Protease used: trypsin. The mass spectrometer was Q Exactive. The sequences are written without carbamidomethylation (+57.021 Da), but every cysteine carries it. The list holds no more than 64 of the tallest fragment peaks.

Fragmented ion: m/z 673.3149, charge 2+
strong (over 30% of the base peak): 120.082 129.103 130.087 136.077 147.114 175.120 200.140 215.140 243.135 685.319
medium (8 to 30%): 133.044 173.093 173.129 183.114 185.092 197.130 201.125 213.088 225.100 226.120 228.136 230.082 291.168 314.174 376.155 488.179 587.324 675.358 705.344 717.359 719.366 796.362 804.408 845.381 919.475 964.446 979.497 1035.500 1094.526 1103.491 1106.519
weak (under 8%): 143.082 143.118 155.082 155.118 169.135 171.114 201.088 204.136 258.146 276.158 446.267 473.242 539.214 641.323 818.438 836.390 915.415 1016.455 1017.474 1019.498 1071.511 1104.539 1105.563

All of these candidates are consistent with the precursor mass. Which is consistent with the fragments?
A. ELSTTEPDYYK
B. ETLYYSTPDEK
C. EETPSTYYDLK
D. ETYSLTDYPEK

The answer is A.

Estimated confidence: near certain
Ion assignments:
129.10	y1-H2O+
130.09	y1-NH3+
136.08	imm(Y)
147.11	y1+
215.14	a2+
243.14	b2+
376.16	internal PDY
473.24	y3+
539.21	internal PDYY
685.32	y5+
796.36	y6-H2O+
915.42	y7+
1016.46	y8+
1103.49	y9+